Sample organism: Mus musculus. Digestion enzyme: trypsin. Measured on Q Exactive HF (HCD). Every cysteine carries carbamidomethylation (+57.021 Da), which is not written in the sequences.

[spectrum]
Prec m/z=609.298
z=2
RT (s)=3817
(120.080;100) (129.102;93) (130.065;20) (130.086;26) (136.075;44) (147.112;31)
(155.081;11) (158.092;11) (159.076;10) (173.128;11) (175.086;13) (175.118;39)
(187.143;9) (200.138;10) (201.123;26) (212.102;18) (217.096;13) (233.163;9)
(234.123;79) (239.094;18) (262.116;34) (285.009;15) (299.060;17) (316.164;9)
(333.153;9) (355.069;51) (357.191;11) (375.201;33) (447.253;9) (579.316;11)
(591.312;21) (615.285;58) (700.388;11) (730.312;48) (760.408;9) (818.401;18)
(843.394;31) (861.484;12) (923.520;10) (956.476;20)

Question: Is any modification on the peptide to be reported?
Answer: Yes. The peptide carries the following: deamidation on N5.

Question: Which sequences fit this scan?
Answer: NFLIN(deam)YYNR
Est. probability: 95%
Next best: n/a

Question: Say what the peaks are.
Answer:
- 120.080: immonium F
- 136.075: immonium Y
- 158.092: y1-NH3
- 175.118: y1
- 234.123: a2
- 262.116: b2
- 357.191: b3-H2O
- 375.201: b3
- 615.285: y4
- 730.312: y5
- 843.394: y6
- 956.476: y7

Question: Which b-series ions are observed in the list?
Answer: b2 and b3.

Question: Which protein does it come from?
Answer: Sorting nexin-5 (Snx5, Q9D8U8), residues 214 to 222.